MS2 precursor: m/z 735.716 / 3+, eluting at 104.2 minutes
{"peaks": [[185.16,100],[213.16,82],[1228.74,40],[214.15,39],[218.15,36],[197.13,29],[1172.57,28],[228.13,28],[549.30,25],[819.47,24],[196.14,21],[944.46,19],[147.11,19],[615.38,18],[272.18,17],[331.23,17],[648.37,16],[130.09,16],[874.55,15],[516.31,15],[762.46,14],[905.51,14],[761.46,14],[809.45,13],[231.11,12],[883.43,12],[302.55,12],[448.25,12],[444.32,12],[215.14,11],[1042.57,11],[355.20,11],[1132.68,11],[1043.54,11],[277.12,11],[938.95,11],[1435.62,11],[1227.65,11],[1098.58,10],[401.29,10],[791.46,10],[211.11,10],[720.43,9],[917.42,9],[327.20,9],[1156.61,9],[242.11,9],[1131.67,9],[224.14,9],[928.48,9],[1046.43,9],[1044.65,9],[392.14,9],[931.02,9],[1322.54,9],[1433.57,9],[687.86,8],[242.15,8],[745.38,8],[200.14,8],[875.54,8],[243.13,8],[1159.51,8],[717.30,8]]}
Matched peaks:
- y1-NH3, 130.09
- y1, 147.11
- a2, 185.16
- y2-H2O, 200.14
- b2, 213.16
- y2, 218.15
- y3, 331.23
- internal FED, 392.14
- y4, 444.32
- y12++, 687.86
- y6, 720.43
- y13++, 745.38
- y7, 791.46
- y15++, 883.43
- y8, 905.51
- y16-NH3++, 938.95
- y9, 1042.57
- y10, 1156.61
- y11, 1227.65
Suggested sequence: VLVQFEDFANHNAFELLAK (almost certain)
Formula: C103H153N25O29 | Theoretical neutral mass: 2204.1266 Da | Cleavages seen: 14 of 18 | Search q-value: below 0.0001 | From protein: Malic enzyme (KK1_041631, A0A151R3L7) | Measured neutral mass: 2204.126 Da | Stretches of unproven order: V1-L2, V3-Q4, F5-E6, F14-E15
Likely also present: QLPSGLLLVTGPFK, 2+, precursor 735.44. Ions: b2 242.15, y4 448.25, y5 549.30, y6 648.37, y7 761.46, y10 1044.65, y11 1131.67, y12 1228.74

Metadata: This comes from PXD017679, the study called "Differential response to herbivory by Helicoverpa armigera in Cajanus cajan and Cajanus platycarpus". This one is from Cajanus cajan. Sample details: material: leaf. The peptides result from digestion with trypsin. Spectrometer: Q Exactive HF.